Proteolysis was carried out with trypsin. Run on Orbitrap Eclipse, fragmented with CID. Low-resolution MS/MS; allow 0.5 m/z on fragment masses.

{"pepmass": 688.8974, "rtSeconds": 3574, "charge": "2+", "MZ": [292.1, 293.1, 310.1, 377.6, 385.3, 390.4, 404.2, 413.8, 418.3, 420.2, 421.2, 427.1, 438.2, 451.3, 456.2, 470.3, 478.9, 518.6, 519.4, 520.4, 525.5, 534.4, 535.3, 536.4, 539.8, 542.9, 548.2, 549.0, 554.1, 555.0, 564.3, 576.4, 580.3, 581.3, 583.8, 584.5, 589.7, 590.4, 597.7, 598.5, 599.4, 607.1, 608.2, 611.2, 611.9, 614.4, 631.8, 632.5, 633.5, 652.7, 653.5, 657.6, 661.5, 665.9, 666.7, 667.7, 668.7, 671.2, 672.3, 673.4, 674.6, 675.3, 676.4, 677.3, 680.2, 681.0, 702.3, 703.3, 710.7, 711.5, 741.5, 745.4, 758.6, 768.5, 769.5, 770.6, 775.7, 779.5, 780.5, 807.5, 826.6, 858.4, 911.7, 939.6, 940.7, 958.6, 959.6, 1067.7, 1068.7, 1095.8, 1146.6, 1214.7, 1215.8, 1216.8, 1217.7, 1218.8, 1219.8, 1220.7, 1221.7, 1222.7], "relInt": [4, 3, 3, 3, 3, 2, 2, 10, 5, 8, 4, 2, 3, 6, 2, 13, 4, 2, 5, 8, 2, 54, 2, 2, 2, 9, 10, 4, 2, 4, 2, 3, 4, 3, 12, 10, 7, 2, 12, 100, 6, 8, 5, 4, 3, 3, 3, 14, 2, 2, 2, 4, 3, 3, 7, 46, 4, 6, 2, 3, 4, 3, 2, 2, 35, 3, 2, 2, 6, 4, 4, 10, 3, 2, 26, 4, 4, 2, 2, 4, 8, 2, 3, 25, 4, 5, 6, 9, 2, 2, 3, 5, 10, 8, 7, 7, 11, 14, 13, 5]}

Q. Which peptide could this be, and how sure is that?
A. [+304.2071]-LTLHGLQQY (99%)

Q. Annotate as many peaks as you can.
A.
310.1  y2
438.2  y3
745.4  y6
858.4  y7
959.6  y8
418.3  b1
519.4  b2
632.5  b3
769.5  b4
826.6  b5
413.8  b5²⁺
939.6  b6
470.3  b6²⁺
1067.7  b7
534.4  b7²⁺
598.5  b8²⁺
420.2  y3-H2O
614.4  b3-H2O
390.4  a1
911.7  a6
680.2  precursor-H2O²⁺
633.5  b3+i
770.6  b4+i
940.7  b6+i
1068.7  b7+i

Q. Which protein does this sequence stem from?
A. ATP-dependent RNA helicase DDX39A (DDX39A, O00148), residues 256 to 264 (not unique: other genes encoding it, 1).

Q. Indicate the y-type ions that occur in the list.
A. y2, y3, y6, y7 and y8.